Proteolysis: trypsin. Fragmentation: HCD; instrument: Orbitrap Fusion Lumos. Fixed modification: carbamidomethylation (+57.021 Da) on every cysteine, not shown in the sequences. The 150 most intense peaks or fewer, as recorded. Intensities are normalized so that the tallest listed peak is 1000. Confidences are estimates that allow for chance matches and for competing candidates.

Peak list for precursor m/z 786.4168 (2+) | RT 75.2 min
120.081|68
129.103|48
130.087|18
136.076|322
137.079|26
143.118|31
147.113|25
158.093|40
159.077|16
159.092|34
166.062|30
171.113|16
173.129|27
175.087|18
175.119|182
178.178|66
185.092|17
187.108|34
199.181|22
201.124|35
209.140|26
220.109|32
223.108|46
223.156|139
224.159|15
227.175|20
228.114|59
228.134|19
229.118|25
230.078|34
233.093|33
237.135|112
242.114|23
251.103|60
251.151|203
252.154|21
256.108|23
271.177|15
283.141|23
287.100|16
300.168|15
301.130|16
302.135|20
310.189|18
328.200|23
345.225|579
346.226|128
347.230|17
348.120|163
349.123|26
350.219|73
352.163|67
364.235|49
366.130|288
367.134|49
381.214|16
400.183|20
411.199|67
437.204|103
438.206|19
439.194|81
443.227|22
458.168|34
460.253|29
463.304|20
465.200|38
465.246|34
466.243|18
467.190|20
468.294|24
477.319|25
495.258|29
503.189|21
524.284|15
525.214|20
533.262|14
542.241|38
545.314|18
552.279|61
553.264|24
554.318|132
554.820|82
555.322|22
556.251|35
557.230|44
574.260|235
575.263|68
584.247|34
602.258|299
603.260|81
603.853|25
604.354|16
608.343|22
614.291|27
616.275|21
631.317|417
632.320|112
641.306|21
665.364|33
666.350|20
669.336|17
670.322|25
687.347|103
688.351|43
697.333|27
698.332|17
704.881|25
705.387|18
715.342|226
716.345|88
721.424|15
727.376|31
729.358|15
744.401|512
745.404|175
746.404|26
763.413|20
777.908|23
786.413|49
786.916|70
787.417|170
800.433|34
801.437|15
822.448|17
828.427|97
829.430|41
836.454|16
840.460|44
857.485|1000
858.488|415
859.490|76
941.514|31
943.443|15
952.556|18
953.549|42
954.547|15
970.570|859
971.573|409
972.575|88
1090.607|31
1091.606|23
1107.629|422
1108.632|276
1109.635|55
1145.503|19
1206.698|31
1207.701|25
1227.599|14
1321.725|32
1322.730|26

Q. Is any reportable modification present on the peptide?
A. Negative.

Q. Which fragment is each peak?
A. 857.485 -> y(8) | 970.570 -> y(9) | 345.225 -> y(3) | 744.401 -> y(7) | 1107.629 -> y(10) | 631.317 -> y(6) | 858.488 -> y(8) M+1 | 971.573 -> y(9) M+1 | 136.076 -> imm Y | 602.258 -> b(5) | 366.130 -> b(3) | 1108.632 -> y(10) M+1 | 574.260 -> a(5) | 715.342 -> b(6) | 251.151 -> internal HL | 175.119 -> y(1) | 745.404 -> y(7) M+1 | 348.120 -> b(3)-H2O | 223.156 -> internal HL-CO | 554.318 -> y(10)(2+) | 346.226 -> y(3) M+1 | 237.135 -> internal VH | 632.320 -> y(6) M+1 | 687.347 -> a(6) | 437.204 -> a(4) | 828.427 -> b(7) | 716.345 -> b(6) M+1 | 972.575 -> y(9) M+2 | 554.820 -> y(10)(2+) M+1 | 439.194 -> internal SDVH | 603.260 -> b(5) M+1 | 859.490 -> y(8) M+2 | 350.219 -> internal VHL | 786.916 -> prec(2+) M+1 | 575.263 -> a(5) M+1 | 352.163 -> internal DVH | 251.103 -> b(2) | 1109.635 -> y(10) M+2 | 364.235 -> internal HLL | 786.413 -> prec(2+) | 367.134 -> b(3) M+1 | 223.108 -> a(2) | 840.460 -> y(8)-NH3 | 688.351 -> a(6) M+1 | 953.549 -> y(9)-NH3 | 829.430 -> b(7) M+1 | 158.093 -> y(1)-NH3 | 465.200 -> b(4) | 465.246 -> internal DVHL | 584.247 -> b(5)-H2O | 230.078 -> internal ND | 800.433 -> a(7) | 233.093 -> b(2)-H2O | 1321.725 -> y(12) | 143.118 -> internal LG-CO | 1090.607 -> y(10)-NH3 | 1206.698 -> y(11) | 941.514 -> b(8) | 727.376 -> y(7)-NH3 | 460.253 -> y(4) | 614.291 -> y(6)-NH3 | 697.333 -> b(6)-H2O | 746.404 -> y(7) M+2 | 209.140 -> internal VH-CO | 349.123 -> b(3)-H2O M+1 | 137.079 -> imm Y M+1 | 1322.730 -> y(12) M+1 | 1207.701 -> y(11) M+1 | 477.319 -> internal HLLL | 704.881 -> y(13)(2+) | 603.853 -> y(11)(2+) | 777.908 -> prec-NH3(2+) | 328.200 -> y(3)-NH3 | 1091.606 -> y(10)-NH3 M+1 | 443.227 -> y(4)-NH3 | 199.181 -> internal LL-CO | 555.322 -> y(10)(2+) M+2 | 252.154 -> internal HL M+1 | 227.175 -> internal LL | 463.304 -> internal VHLL | 302.135 -> internal SDV | 400.183 -> internal LGND | 438.206 -> a(4) M+1 | 545.314 -> y(10)-H2O(2+) | 952.556 -> y(9)-H2O | 705.387 -> y(13)(2+) M+1 | 698.332 -> b(6)-H2O M+1 | 347.230 -> y(3) M+2 | 604.354 -> y(11)(2+) M+1 | 171.113 -> internal LG | 287.100 -> internal GND | 801.437 -> a(7) M+1 | 224.159 -> internal HL-CO M+1 | 954.547 -> y(9)-NH3 M+1 | 271.177 -> y(2)-NH3 | 1227.599 -> b(11)

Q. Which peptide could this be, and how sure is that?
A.
  YSDVHLLLGNDGLR - 99%

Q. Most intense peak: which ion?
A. Assignment for m/z 857.485: y(8), i.e. the last 8 residues (LLGNDGLR), charge 1+.

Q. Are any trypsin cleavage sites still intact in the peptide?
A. Zero.

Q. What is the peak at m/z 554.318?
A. mz=554.318; ion=y(10)(2+); description=the last 10 residues (HLLLGNDGLR), charge 2+